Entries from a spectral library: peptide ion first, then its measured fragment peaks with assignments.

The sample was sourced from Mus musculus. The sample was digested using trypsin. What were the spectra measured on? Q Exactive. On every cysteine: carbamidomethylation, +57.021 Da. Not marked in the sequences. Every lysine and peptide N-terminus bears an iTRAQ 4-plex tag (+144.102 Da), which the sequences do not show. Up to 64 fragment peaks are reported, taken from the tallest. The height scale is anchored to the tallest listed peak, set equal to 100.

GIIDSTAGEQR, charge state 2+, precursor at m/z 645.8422
101.0710	2	immonium Q
112.0870	2	immonium R-NH3
145.1080	4	intact tag
154.0610	2	?
158.0920	7	y1-NH3
174.1350	20	a1
175.1190	28	y1
202.1300	76	b1
226.1190	3	?
240.0970	3	int EQ-H2O
244.1290	3	?
258.1080	5	int EQ
268.1400	6	?
269.1240	7	?
285.1660	3	y2-H2O
286.1030	3	?
286.1510	20	y2-NH3
287.2200	53	a2
291.2160	7	?
303.1770	50	y2
314.2310	6	?
315.1300	3	int GEQ
315.2150	76	b2
380.1560	4	?
386.1660	2	int AGEQ
397.1820	2	?
400.3040	13	a3
428.2990	25	b3
437.1780	4	?
454.2040	4	?
455.1870	3	?
472.2150	7	y4-NH3
489.2410	10	y4
543.2570	5	y5-NH3
543.3260	47	b4
560.2780	13	y5
600.3490	2	?
612.3470	5	b5-H2O
630.3580	8	b5
636.8370	4	prec-H2O++
661.3260	12	y6
695.3830	4	?
704.3290	4	?
713.3940	9	b6-H2O
730.3480	7	y7-H2O
731.3360	3	y7-NH3
731.4060	5	b6
748.3580	100	y7
784.4320	5	b7-H2O
802.4430	4	b7
819.3550	2	?
845.3750	5	y8-H2O
846.3620	5	y8-NH3
859.4640	7	b8
863.3850	70	y8
958.4550	3	y9-H2O
976.4690	51	y9
986.4540	3	?
988.5080	5	b9
1089.5530	18	y10
1102.5490	3	?
1128.5630	4	?
1129.5520	5	?
1146.5740	76	?
Reliability: confident

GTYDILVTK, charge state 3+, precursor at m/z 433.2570
145.1080	3	intact tag
173.1290	1	?
174.1350	1	a1
185.1650	4	?
202.1300	3	b1
228.1820	1	?
246.1930	1	?
275.1840	2	a2
291.2150	25	y1
299.1600	2	?
303.1780	6	b2
348.2370	2	?
374.2520	3	y2-H2O
390.2590	2	?
392.2630	47	y2
394.2210	1	?
402.2470	2	?
420.2370	1	?
422.2160	2	?
438.2470	6	a3
448.2310	1	b3-H2O
466.2420	10	b3
473.3210	2	y3-H2O
483.2690	2	?
491.3310	21	y3
509.2850	1	?
563.2590	3	b4-H2O
579.2660	4	?
580.2680	5	?
581.2700	100	b4
604.4160	3	y4
666.3590	3	a5
694.3540	12	b5
807.4390	1	b6
Reliability: confident

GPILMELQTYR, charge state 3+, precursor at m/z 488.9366
101.0710	22	immonium Q
102.0550	15	immonium E
104.0530	22	immonium M
110.0710	66	?
120.0810	94	?
132.1020	16	?
133.0860	18	?
136.0760	39	immonium Y
145.1080	69	intact tag
158.0920	15	y1-NH3
159.0910	15	?
175.1190	70	y1
197.1290	29	?
201.1230	20	?
215.0850	46	?
227.1020	12	?
230.1980	17	?
235.1190	12	?
237.1230	13	?
243.0800	24	?
244.1770	14	?
246.1570	16	?
247.1290	31	?
258.1930	30	?
274.1510	39	?
291.2150	97	?
321.1550	13	y2-NH3
338.1820	19	y2
341.2280	13	?
348.2360	14	?
355.1610	19	?
359.2410	26	?
374.1570	21	?
384.2720	54	a3
387.2360	53	?
392.2620	32	?
400.9840	18	?
412.2680	100	b3
435.2690	13	?
439.2290	35	y3
444.2580	21	?
460.2890	20	?
470.2740	23	?
481.2550	61	?
497.3570	21	a4
506.3100	21	?
509.2510	72	?
525.3520	97	b4
534.3040	45	?
550.2620	21	y4-NH3
567.2890	55	y4
577.3110	18	?
603.3260	37	?
621.3370	21	?
656.3940	28	b5
680.3730	43	y5
693.3470	12	?
707.3430	16	?
717.3690	22	?
735.3760	33	?
752.3730	29	?
785.4350	27	b6
809.4150	28	y6
863.4010	14	?
Reliability: confident